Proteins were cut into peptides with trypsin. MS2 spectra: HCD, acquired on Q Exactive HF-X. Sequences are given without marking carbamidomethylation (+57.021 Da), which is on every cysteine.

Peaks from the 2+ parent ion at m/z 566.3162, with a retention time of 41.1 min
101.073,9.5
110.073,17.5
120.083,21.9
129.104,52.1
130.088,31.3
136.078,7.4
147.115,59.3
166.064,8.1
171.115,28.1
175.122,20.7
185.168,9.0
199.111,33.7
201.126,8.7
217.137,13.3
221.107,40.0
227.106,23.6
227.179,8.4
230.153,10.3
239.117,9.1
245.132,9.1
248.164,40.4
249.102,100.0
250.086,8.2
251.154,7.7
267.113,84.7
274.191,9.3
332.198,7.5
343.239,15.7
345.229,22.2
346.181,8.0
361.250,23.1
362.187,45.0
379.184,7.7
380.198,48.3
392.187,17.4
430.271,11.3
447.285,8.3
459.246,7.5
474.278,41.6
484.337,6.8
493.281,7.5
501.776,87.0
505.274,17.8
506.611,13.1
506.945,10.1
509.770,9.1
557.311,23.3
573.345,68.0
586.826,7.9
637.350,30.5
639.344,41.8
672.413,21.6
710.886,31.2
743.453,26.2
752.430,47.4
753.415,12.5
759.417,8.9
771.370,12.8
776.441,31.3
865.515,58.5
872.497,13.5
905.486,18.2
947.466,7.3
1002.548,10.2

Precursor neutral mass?
1130.618 Da. Working: subtract the proton mass 1.00728 from the m/z, then multiply by 2.

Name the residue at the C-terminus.
The residue is lysine (K).

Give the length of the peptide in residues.
9 amino acid residues.

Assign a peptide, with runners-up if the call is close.
EHLIYDITK
Conf.: high, 99%
Alternatives: -

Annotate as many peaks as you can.
immonium H: 110.073
y_1-H2O: 129.104
y_1-NH3: 130.088
immonium Y: 136.078
y_1: 147.115
internal LI: 227.179
y_2-H2O: 230.153
a_2: 239.117
y_2: 248.164
b_2-H2O: 249.102
internal HL: 251.154
b_2: 267.113
y_3-H2O: 343.239
y_3: 361.250
b_3-H2O: 362.187
b_3: 380.198
internal IYD: 392.187
b_4: 493.281
internal LIYD: 505.274
precursor-H2O^2: 557.311
y_5: 639.344
y_6: 752.430
y_7: 865.515

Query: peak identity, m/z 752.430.
At m/z 752.430: y_6, corresponding to the last 6 residues (IYDITK), charge 1+.